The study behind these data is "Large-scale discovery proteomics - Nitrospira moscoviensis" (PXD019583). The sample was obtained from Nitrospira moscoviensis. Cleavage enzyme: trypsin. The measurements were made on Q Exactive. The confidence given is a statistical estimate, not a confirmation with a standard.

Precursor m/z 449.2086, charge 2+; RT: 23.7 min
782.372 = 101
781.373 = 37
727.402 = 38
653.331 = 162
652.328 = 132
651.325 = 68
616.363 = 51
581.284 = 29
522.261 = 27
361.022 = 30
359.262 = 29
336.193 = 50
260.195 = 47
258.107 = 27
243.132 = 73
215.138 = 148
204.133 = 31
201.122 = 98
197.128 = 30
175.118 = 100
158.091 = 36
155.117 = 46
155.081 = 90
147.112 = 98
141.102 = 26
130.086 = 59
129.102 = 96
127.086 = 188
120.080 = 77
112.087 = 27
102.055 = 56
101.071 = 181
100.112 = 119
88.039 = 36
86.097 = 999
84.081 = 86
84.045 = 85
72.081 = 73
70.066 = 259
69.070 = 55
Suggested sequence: DLM(+15.99)GGNFK (good, 90%)
Modified residues: oxidation on M3
Theoretical neutral mass: 896.4062 Da
Bonds covered: 3 of 7
Protein's organism: Nitrospira moscoviensis
Observed mass: 896.403 Da
Fragment matches: 147.112 (y1); 522.261 (y5); 782.372 (y7); 129.102 (y1-H2O); 130.086 (y1-NH3); 88.039 (a1); 201.122 (a2); 84.081 (imm. K-NH3); 86.097 (imm. L/I); 120.080 (imm. F)